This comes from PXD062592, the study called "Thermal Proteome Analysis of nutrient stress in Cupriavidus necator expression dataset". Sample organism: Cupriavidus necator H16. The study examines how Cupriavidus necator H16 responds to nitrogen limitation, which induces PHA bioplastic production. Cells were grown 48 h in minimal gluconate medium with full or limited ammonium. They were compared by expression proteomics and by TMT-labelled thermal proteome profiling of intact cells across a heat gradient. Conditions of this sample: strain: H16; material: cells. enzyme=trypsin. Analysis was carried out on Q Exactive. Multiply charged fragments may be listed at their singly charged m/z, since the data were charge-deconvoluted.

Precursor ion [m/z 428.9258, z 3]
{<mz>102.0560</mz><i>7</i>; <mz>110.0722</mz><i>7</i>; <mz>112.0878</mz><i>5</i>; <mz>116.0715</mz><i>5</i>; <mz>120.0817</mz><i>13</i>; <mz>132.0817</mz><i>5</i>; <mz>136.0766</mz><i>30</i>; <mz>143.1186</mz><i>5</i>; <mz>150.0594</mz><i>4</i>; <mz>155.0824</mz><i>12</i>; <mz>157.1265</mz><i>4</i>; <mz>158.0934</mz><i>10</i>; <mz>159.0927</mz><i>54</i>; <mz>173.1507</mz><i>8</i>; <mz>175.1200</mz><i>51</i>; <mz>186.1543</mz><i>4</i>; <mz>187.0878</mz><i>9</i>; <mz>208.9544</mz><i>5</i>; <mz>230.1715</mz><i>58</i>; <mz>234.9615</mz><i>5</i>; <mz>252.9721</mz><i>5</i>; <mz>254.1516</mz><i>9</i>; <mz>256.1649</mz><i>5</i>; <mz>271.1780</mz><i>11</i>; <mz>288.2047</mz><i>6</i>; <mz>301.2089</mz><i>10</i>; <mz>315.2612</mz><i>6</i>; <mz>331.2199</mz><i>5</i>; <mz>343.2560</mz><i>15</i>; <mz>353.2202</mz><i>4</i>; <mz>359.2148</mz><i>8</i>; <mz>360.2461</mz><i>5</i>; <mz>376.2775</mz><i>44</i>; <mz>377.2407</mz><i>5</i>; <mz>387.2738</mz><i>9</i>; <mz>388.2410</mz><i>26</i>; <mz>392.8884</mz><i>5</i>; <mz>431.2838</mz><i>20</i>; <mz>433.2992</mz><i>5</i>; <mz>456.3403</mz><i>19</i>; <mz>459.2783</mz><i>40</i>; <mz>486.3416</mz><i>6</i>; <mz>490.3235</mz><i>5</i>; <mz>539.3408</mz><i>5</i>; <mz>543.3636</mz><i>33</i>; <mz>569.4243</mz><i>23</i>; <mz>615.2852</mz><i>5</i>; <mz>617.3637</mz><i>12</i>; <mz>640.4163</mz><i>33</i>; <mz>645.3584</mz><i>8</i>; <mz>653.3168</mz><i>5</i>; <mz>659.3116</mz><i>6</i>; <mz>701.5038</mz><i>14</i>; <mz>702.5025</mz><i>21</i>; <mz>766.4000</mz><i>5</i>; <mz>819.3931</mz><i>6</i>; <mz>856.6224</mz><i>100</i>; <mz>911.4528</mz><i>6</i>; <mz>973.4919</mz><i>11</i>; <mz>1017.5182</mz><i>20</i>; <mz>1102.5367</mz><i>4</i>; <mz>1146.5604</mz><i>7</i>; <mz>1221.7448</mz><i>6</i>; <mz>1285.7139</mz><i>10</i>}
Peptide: [TMT6plex]-ASAWPGVVIR - 0.99
PTMs: a TMT 6/10/11-plex tag on the N-terminus; Chemical formula: C57[13C]4H98N15[15N]O14; Matched intensity: 45%; Bond coverage: 9 of 9; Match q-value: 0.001; Neutral mass: 1283.756 Da; Residues the ladder does not order: none
Annotated peaks:
{<mz>102.0560</mz><i>7</i> unassigned; <mz>110.0722</mz><i>7</i> unassigned; <mz>112.0878</mz><i>5</i> Imm-R-NH3; <mz>116.0715</mz><i>5</i> unassigned; <mz>120.0817</mz><i>13</i> unassigned; <mz>132.0817</mz><i>5</i> unassigned; <mz>136.0766</mz><i>30</i> unassigned; <mz>143.1186</mz><i>5</i> unassigned; <mz>150.0594</mz><i>4</i> unassigned; <mz>155.0824</mz><i>12</i> unassigned; <mz>157.1265</mz><i>4</i> unassigned; <mz>158.0934</mz><i>10</i> y1-NH3; <mz>159.0927</mz><i>54</i> Imm-W; <mz>173.1507</mz><i>8</i> unassigned; <mz>175.1200</mz><i>51</i> y1; <mz>186.1543</mz><i>4</i> unassigned; <mz>187.0878</mz><i>9</i> unassigned; <mz>208.9544</mz><i>5</i> unassigned; <mz>230.1715</mz><i>58</i> whole tag; <mz>234.9615</mz><i>5</i> unassigned; <mz>252.9721</mz><i>5</i> unassigned; <mz>254.1516</mz><i>9</i> int PGV; <mz>256.1649</mz><i>5</i> int GVV; <mz>271.1780</mz><i>11</i> y2-NH3; <mz>288.2047</mz><i>6</i> y2; <mz>301.2089</mz><i>10</i> b1; <mz>315.2612</mz><i>6</i> unassigned; <mz>331.2199</mz><i>5</i> unassigned; <mz>343.2560</mz><i>15</i> unassigned; <mz>353.2202</mz><i>4</i> int PGVV; <mz>359.2148</mz><i>8</i> unassigned; <mz>360.2461</mz><i>5</i> a2; <mz>376.2775</mz><i>44</i> unassigned; <mz>377.2407</mz><i>5</i> unassigned; <mz>387.2738</mz><i>9</i> y3; <mz>388.2410</mz><i>26</i> b2; <mz>392.8884</mz><i>5</i> unassigned; <mz>431.2838</mz><i>20</i> a3; <mz>433.2992</mz><i>5</i> unassigned; <mz>456.3403</mz><i>19</i> unassigned; <mz>459.2783</mz><i>40</i> b3; <mz>486.3416</mz><i>6</i> y4; <mz>490.3235</mz><i>5</i> unassigned; <mz>539.3408</mz><i>5</i> unassigned; <mz>543.3636</mz><i>33</i> y5; <mz>569.4243</mz><i>23</i> unassigned; <mz>615.2852</mz><i>5</i> unassigned; <mz>617.3637</mz><i>12</i> a4; <mz>640.4163</mz><i>33</i> y6; <mz>645.3584</mz><i>8</i> b4; <mz>653.3168</mz><i>5</i> unassigned; <mz>659.3116</mz><i>6</i> unassigned; <mz>701.5038</mz><i>14</i> unassigned; <mz>702.5025</mz><i>21</i> unassigned; <mz>766.4000</mz><i>5</i> unassigned; <mz>819.3931</mz><i>6</i> unassigned; <mz>856.6224</mz><i>100</i> unassigned; <mz>911.4528</mz><i>6</i> unassigned; <mz>973.4919</mz><i>11</i> unassigned; <mz>1017.5182</mz><i>20</i> unassigned; <mz>1102.5367</mz><i>4</i> unassigned; <mz>1146.5604</mz><i>7</i> unassigned; <mz>1221.7448</mz><i>6</i> unassigned; <mz>1285.7139</mz><i>10</i> unassigned}